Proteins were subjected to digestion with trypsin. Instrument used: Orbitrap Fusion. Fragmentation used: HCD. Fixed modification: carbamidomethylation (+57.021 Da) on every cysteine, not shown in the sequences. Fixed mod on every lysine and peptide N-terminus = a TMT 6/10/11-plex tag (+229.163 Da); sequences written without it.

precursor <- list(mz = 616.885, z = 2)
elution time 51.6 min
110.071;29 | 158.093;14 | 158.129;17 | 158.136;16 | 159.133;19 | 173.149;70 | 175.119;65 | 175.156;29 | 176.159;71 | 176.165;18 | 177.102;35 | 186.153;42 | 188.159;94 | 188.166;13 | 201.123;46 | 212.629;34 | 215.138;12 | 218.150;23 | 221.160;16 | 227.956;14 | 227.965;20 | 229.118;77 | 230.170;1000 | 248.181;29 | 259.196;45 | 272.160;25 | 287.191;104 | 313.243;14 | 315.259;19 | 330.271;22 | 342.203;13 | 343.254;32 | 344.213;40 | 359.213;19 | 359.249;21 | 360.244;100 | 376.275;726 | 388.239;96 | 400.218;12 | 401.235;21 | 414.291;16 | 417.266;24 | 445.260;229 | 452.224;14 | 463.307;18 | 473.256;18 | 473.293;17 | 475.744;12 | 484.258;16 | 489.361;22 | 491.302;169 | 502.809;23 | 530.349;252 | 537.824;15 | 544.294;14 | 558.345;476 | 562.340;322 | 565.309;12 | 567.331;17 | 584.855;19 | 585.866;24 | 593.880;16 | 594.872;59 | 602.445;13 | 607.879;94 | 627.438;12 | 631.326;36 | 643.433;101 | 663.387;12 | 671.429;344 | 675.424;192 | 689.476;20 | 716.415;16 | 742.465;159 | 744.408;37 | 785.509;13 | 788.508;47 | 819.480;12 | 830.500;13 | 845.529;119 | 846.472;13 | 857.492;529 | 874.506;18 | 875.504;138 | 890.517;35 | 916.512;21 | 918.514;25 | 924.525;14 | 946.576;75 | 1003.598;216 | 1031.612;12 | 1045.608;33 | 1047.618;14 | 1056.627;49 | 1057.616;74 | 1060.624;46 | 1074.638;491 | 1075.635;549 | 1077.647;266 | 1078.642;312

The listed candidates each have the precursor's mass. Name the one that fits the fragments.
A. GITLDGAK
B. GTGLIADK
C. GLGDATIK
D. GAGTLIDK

Choice B (GTGLIADK). Series b and y, matched ions: 4 for A, 14 for B, 6 for C and 6 for D.

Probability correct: 99%
Matched peaks:
376.275,y1
491.302,y2
562.340,y3
675.424,y4
788.508,y5
845.529,y6
946.576,y7
287.191,b1
388.239,b2
445.260,b3
558.345,b4
671.429,b5
742.465,b6
857.492,b7
359.249,y1-NH3
473.293,y2-H2O
259.196,a1
360.244,a2
417.266,a3
530.349,a4
643.433,a5
607.879,p-H2O^2+
272.160,internal-TGL
230.170,whole tag